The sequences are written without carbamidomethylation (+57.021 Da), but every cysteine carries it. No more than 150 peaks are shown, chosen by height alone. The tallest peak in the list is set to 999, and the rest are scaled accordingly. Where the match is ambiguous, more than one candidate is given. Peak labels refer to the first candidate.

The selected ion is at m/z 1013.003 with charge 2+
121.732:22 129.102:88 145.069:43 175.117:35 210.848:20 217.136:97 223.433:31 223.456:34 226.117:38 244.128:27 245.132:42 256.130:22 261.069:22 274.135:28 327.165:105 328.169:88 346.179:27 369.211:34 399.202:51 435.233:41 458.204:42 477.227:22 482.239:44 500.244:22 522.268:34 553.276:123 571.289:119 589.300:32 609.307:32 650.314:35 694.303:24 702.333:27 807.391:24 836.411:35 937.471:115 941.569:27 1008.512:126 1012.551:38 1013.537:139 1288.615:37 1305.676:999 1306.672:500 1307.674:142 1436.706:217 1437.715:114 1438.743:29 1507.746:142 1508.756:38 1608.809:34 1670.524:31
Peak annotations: 175.117: y1; 217.136: a2; 226.117: internal-ATA-H2O; 244.128: internal-ATA; 245.132: b2; 346.179: b3; 369.211: internal-PTVA; 399.202: b4-H2O; 435.233: y3; 500.244: b5-H2O; 522.268: y4; 571.289: b6-H2O; 589.300: b6; 650.314: y5; 702.333: b7-H2O; 836.411: y7; 937.471: y8; 1008.512: y9; 1305.676: y12; 1306.672: y12 iso1; 1307.674: y12 iso2; 1436.706: y13; 1437.715: y13 iso1; 1507.746: y14; 1508.756: y14 iso1; 1608.809: y15
Best candidate: MLTATAMPTVATSVQSPYR - very strong, 99%
PTMs: none; Molecular formula: C87H145N23O28S2; Share of listed intensity explained: 74%; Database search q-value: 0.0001; Protein's organism: Mus musculus; Neutral mass: 2023.991 Da; Order not fixed by the main ion series: M1-L2, P8-V10, S13-V14, P17-Y18

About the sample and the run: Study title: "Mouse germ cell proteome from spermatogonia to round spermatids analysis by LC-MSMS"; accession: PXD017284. This sample is of Mus musculus origin. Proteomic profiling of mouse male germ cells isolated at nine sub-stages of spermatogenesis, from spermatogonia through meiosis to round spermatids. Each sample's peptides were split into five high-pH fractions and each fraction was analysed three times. Sample details: material: male germ cells; fraction: fraction 5. Protease for the digest: trypsin. The fragmentation method was HCD, and the measurements were made on Q Exactive HF.